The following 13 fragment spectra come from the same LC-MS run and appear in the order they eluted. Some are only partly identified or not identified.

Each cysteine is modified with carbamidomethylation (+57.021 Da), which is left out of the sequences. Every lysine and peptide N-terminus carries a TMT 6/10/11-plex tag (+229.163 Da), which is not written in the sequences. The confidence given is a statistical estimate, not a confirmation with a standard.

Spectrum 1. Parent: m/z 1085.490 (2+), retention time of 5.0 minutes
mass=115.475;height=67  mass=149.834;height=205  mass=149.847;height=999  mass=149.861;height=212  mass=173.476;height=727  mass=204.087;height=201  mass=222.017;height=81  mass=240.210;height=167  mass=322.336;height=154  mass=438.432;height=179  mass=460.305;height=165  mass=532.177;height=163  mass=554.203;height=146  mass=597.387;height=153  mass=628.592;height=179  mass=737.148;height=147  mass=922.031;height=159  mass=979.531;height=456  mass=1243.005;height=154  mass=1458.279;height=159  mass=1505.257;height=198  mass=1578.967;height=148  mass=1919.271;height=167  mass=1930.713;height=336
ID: unassigned

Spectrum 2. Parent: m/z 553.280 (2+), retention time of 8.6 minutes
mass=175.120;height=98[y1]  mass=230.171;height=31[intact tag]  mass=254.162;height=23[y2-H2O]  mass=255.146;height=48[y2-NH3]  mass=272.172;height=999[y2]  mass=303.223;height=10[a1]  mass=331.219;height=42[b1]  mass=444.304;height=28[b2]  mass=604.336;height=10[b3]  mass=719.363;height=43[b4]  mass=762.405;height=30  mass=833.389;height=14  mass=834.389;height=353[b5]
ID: TLCDDPR (probable, 95%)
Theoretical neutral mass: 1104.5436 Da; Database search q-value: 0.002; Species: Chlamydomonas reinhardtii

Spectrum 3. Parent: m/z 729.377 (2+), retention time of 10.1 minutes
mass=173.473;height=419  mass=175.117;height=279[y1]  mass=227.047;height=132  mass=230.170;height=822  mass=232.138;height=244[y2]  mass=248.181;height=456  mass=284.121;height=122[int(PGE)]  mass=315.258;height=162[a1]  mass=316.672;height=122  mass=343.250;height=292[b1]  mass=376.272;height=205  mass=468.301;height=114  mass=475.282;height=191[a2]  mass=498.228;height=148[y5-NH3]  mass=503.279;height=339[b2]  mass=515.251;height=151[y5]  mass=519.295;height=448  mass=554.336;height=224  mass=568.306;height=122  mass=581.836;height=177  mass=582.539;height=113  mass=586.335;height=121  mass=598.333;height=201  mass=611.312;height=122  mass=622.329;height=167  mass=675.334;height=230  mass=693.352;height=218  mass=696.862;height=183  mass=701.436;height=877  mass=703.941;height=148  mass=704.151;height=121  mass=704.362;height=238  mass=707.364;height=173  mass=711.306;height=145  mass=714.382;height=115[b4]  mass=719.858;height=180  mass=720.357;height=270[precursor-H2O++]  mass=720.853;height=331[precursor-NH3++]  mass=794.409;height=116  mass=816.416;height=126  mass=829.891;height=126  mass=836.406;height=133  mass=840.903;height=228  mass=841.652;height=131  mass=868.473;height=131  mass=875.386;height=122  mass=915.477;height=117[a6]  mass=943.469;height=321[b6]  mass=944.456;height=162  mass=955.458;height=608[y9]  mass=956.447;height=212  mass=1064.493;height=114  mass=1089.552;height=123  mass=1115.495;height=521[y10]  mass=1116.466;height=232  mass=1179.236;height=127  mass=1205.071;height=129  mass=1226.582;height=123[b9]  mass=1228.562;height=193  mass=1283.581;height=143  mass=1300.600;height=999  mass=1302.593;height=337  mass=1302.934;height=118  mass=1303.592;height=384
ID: LCPNTQPGEGR (possible, 40%)

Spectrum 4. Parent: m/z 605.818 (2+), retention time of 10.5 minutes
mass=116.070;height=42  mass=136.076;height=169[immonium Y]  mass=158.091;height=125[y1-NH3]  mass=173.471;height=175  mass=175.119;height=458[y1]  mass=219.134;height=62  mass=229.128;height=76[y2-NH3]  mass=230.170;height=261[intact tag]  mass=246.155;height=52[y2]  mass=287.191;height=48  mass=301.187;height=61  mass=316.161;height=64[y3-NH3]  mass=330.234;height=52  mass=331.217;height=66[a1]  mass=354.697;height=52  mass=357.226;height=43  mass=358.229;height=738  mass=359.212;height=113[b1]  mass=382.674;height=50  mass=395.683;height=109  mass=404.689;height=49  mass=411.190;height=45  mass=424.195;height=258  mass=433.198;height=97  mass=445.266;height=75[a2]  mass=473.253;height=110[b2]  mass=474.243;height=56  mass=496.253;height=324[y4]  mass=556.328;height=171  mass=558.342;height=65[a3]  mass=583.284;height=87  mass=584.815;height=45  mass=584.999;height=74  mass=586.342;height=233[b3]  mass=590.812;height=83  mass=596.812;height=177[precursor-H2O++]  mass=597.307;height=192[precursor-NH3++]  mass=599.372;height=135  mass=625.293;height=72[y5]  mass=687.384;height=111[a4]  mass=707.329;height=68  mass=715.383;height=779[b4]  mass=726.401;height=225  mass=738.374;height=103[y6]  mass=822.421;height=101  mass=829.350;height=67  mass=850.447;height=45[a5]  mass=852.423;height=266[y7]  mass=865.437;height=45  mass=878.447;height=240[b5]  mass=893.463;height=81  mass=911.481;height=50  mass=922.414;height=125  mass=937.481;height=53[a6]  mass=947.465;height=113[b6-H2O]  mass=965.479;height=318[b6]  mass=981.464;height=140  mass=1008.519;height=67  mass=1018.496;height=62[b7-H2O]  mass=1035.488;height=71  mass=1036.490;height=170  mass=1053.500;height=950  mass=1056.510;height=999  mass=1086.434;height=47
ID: ENLEYSAR (probable, 95%)
Theoretical neutral mass: 1209.6193 Da; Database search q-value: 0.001; Species: Chlamydomonas reinhardtii

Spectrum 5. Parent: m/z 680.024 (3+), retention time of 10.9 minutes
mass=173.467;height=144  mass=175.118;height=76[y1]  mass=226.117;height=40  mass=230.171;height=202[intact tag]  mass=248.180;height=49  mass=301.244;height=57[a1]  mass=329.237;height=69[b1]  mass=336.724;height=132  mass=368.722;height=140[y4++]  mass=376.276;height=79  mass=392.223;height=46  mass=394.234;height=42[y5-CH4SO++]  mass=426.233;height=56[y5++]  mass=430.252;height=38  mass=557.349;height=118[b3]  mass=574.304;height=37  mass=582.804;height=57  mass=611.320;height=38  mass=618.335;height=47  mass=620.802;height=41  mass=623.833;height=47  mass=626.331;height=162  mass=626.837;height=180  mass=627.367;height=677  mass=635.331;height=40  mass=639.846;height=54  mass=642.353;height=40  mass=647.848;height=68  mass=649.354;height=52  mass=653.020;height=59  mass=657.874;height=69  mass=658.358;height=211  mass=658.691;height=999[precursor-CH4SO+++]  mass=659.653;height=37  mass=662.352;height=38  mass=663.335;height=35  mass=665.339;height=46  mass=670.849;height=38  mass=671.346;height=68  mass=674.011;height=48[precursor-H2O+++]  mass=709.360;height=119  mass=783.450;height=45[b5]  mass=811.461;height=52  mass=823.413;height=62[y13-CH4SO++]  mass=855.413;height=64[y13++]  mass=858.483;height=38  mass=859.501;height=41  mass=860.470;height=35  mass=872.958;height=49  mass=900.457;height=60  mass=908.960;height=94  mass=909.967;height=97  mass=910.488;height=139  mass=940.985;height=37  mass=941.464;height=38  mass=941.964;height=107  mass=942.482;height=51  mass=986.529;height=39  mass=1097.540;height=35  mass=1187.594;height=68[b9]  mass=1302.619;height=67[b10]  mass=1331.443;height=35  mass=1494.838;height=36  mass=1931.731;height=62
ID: VVEPESTTDDGM[Oxidation]KR (possible, 55%)

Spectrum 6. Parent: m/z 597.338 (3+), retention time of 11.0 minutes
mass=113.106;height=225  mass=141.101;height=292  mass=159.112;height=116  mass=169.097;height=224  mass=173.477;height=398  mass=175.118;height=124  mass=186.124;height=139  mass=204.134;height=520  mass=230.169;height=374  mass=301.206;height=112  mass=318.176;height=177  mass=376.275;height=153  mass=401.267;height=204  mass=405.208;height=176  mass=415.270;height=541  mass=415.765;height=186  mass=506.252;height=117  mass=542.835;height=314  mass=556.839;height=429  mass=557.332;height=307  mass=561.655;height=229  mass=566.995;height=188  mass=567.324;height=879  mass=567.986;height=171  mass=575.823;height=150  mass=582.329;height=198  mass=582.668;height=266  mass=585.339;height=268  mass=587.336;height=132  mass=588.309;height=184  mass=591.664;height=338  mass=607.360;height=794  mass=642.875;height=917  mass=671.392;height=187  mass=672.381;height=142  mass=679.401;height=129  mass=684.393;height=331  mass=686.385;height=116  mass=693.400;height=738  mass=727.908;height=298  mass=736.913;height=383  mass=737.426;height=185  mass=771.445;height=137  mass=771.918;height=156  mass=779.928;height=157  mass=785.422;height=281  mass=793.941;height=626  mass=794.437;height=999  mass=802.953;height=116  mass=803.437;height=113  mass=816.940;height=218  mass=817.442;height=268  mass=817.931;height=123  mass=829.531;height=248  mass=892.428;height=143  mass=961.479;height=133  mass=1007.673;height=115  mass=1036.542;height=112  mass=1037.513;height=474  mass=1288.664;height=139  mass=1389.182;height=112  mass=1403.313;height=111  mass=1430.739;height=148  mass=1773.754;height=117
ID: unidentified

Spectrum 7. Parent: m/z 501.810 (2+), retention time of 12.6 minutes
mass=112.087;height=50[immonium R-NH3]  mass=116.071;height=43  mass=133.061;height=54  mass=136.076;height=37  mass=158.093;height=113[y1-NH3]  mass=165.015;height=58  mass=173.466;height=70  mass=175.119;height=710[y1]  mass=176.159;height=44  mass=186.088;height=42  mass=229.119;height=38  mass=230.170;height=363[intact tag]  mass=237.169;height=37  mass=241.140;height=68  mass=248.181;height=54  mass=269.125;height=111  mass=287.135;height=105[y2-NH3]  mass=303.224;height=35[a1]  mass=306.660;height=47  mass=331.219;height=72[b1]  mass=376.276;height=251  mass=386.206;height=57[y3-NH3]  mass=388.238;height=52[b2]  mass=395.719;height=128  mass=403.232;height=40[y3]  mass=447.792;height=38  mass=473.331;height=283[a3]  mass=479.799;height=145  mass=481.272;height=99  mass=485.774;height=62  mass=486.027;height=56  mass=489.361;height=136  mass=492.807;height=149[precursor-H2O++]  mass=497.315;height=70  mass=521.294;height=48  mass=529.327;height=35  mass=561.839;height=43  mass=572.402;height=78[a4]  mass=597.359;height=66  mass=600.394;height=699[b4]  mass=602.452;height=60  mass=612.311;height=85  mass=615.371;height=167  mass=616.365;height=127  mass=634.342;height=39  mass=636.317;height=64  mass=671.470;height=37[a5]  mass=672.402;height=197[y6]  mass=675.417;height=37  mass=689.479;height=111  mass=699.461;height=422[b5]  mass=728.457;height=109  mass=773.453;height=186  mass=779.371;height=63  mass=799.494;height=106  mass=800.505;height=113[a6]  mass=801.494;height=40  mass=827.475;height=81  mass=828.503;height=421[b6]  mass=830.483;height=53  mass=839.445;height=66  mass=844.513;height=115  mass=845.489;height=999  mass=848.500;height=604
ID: TGLVVER (possible, 45%)

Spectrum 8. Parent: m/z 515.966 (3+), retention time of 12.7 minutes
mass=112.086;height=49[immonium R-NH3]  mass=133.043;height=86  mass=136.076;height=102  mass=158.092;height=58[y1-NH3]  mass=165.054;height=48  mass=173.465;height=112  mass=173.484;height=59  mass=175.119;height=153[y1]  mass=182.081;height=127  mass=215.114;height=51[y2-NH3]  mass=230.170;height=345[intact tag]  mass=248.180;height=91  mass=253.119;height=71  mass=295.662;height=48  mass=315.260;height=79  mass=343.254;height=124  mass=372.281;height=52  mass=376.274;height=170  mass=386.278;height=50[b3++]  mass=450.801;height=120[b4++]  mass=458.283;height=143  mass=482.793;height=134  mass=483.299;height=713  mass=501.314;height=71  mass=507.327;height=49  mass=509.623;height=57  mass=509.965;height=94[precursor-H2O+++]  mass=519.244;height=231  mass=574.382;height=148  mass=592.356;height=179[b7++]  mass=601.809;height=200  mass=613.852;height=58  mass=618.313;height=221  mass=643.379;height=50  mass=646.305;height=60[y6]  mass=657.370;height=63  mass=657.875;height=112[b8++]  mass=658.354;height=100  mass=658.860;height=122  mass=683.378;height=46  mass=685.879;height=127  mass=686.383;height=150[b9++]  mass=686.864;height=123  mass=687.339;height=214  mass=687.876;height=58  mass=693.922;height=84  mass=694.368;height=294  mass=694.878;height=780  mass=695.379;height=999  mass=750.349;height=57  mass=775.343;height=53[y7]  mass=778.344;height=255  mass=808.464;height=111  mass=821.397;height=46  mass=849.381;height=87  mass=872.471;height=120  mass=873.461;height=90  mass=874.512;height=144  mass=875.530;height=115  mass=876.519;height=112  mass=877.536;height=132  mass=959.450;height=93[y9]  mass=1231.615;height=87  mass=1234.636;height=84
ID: KALEEPGMGR (likely, 80%)

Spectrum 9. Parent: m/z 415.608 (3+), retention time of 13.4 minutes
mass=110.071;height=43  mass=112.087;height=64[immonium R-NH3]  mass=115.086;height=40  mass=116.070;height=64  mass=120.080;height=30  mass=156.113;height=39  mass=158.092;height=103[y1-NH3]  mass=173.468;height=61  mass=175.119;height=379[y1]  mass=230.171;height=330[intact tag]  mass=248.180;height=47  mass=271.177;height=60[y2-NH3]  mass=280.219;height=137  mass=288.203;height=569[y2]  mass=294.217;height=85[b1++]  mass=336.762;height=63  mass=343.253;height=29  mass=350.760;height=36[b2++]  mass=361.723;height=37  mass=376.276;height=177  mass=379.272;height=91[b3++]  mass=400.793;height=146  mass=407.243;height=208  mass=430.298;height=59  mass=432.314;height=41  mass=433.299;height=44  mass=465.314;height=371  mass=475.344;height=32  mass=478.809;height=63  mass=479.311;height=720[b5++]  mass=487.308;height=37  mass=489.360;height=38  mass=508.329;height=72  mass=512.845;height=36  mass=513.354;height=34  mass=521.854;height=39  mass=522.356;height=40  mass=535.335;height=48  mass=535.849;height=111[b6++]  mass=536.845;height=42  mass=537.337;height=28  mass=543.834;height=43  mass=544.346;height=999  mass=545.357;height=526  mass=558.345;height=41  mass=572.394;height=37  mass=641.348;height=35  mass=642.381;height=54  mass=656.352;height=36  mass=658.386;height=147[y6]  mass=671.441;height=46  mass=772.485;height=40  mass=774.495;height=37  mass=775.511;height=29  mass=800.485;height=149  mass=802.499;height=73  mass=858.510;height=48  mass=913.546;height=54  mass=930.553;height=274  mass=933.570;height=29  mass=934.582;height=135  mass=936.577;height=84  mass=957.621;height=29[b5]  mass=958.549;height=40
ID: KLGAELR (possible, 55%)

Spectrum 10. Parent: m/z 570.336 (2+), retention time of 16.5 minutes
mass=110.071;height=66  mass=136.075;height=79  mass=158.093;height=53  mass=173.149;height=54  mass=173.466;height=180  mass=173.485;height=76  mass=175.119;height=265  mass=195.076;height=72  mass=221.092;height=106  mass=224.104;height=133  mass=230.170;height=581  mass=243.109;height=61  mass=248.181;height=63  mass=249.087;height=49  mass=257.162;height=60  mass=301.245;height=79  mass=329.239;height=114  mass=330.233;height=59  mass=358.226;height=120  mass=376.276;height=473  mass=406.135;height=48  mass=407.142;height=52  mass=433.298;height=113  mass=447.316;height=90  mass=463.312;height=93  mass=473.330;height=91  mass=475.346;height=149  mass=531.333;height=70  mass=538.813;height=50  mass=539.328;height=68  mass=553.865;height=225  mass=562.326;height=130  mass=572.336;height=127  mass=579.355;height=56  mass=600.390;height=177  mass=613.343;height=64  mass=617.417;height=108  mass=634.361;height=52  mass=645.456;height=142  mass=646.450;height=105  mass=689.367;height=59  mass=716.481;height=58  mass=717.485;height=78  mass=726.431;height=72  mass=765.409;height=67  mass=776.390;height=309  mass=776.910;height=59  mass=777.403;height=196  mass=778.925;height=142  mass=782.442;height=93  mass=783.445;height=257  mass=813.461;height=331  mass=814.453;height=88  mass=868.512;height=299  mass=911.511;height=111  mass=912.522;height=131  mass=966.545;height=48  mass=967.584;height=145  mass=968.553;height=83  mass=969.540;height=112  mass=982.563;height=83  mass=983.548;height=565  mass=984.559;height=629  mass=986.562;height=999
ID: none found

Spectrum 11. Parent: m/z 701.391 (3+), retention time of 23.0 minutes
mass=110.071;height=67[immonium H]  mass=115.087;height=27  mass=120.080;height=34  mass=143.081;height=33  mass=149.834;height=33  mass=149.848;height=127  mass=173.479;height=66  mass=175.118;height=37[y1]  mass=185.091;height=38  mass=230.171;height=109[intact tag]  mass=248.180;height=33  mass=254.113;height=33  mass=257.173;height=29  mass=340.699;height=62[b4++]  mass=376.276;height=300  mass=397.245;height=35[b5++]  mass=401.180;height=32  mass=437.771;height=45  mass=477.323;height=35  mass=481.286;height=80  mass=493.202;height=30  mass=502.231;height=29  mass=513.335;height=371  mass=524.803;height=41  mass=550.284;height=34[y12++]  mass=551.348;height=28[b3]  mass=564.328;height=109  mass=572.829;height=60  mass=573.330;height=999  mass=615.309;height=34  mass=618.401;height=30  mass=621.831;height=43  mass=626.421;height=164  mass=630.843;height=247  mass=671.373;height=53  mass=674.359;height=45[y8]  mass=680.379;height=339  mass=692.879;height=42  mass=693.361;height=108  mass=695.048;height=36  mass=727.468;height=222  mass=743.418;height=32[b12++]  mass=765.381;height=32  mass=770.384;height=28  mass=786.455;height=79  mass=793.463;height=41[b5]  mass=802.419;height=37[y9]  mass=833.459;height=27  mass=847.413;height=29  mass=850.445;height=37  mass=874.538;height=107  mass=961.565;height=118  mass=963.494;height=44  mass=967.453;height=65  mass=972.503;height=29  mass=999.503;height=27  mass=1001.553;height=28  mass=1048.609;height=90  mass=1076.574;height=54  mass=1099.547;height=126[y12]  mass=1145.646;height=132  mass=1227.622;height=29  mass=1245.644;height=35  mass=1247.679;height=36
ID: ALHELPLPAEQGGGGTGLR (likely, 75%)

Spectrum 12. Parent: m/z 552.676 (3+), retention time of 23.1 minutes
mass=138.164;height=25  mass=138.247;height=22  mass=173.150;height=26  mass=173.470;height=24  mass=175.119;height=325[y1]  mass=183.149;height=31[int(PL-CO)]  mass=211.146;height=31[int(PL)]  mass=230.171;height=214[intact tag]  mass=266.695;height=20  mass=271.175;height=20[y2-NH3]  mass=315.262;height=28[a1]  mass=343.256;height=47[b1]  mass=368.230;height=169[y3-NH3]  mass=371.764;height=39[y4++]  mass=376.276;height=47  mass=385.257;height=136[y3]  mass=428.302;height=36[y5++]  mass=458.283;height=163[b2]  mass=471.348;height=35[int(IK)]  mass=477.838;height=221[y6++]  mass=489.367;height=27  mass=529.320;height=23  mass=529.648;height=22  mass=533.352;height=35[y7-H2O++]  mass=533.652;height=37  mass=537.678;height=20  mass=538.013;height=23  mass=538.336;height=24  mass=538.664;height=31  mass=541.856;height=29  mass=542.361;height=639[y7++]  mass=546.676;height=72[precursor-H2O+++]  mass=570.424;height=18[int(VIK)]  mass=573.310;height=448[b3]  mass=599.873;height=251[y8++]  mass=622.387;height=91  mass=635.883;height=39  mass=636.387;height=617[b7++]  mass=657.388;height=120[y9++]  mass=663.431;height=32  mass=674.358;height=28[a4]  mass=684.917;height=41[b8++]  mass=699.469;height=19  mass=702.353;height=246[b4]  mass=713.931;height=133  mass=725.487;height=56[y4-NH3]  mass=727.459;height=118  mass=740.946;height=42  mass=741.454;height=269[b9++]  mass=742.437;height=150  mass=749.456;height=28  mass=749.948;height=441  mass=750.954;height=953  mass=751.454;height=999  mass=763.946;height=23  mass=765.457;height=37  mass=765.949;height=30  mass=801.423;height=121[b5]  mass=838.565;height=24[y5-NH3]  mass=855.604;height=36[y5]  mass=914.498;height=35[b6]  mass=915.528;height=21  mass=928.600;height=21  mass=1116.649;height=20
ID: LDDEVIKPLR (confident, 99%)
Theoretical neutral mass: 1655.0024 Da; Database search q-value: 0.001; Species: Chlamydomonas reinhardtii

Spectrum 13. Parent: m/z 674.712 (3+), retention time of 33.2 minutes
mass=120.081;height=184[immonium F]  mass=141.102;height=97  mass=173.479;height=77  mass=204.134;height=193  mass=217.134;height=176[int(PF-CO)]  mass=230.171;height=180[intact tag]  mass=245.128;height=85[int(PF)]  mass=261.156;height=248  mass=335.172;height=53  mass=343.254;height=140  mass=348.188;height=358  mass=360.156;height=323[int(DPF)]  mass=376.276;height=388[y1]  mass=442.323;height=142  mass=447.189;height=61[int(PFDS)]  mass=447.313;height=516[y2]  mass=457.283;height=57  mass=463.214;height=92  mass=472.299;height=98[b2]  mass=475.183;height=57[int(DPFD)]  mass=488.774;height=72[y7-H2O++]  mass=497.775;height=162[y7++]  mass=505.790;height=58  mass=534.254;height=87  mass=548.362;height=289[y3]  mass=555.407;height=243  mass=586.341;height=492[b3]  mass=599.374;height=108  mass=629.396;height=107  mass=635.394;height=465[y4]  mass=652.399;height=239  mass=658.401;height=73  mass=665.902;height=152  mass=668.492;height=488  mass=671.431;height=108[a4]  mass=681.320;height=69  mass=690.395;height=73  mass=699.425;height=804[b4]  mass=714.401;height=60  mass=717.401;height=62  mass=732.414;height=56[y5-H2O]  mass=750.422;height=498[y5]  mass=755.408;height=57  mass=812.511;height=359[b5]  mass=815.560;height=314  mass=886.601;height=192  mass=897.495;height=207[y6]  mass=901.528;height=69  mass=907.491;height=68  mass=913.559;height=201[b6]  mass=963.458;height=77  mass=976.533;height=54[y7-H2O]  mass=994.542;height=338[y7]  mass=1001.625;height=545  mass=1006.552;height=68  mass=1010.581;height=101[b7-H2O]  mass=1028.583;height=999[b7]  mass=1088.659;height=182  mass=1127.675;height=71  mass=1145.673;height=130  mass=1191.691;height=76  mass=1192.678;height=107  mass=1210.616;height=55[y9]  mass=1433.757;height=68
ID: EINLLTDPFDSTAK (probable, 95%)
Theoretical neutral mass: 2021.1087 Da; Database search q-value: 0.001; Species: Chlamydomonas reinhardtii

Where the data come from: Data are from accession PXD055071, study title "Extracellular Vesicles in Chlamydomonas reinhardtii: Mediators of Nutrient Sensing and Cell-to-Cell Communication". Source species: Chlamydomonas reinhardtii. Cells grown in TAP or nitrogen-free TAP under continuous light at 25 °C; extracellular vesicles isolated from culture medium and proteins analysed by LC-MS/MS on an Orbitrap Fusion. Recorded for this sample: material: extracellular vesicles from culture medium. Protein cleavage by trypsin. The peptide ions were fragmented by HCD; the mass spectrometer was Orbitrap Fusion.